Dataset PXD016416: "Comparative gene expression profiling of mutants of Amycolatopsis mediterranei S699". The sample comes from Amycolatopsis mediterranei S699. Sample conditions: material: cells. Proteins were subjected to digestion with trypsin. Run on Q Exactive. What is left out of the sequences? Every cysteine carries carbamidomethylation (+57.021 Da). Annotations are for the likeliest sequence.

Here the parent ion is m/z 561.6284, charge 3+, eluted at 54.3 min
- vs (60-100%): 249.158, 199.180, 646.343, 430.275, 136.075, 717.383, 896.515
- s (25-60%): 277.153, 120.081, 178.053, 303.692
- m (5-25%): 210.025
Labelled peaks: 430.28 (y4); 646.34 (y6); 717.38 (y7); 277.15 (b2); 249.16 (a2); 120.08 (imm(F)); 136.08 (imm(Y))
Possible sequences:
- LYAAFLESAASELAAR (confidence 90%)
Modified residues: none
Chemical formula: C76H119N19O24
Theoretical neutral mass: 1681.8675 Da
Precursor mass error: -2.5 ppm
Explained intensity: 66%
Bond coverage: 4 of 15
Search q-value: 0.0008
Protein match: ATP synthase gamma chain (atpG, A0A9R0P518)
Organism: Amycolatopsis mediterranei
Precursor neutral mass: 1681.863 Da
Order taken from the database: L1-Y2, A3-A9, S11-E12, L13-R16